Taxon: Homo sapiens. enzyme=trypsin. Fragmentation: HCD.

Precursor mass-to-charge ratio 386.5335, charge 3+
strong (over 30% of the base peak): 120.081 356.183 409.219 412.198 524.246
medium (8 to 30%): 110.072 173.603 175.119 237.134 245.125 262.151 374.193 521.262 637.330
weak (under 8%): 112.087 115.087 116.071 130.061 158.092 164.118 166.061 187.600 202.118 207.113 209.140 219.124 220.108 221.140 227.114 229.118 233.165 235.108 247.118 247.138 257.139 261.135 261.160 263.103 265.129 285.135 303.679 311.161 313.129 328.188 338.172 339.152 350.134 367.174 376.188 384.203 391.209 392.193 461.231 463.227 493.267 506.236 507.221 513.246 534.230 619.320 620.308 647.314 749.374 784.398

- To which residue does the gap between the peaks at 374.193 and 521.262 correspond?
  The gap comes to 147.069. The residue that fits is phenylalanine (F), residue mass 147.068.

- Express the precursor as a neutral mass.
  1156.579 Da = 3 × (m/z − 1.00728).

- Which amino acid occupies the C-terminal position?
  That is arginine (R).

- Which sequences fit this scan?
  HVHFLN(+0.98)FSR
Estimated confidence: secure, 99%

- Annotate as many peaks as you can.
  b3-H2O: 356.183
immonium F: 120.081
y4: 524.246
y3: 409.219
b3: 374.193
y5: 637.330
immonium H: 110.072
b2: 237.134
y1: 175.119
b4: 521.262
y2-NH3: 245.125
y2: 262.151
internal-FS: 235.108
internal-FL-CO: 233.165
y6: 784.398
a2: 209.140
b3++: 187.600
b4++: 261.135
y1-NH3: 158.092
y4-NH3: 507.221
a4: 493.267
b2-H2O: 219.124
y3-NH3: 392.193
y3-H2O: 391.209
internal-HF: 285.135
internal-HF-CO: 257.139
y4-H2O: 506.236
internal-N(+0.98)F: 263.103
internal-VHF: 384.203
internal-FLN(+0.98): 376.188
internal-HFLN(+0.98): 513.246
y7++: 461.231
internal-LN(+0.98): 229.118
y5-H2O: 619.320
immonium R-NH3: 112.087
y5-NH3: 620.308
b6: 749.374
internal-FS-CO: 207.113
internal-FL: 261.160
internal-N(+0.98)FS: 350.134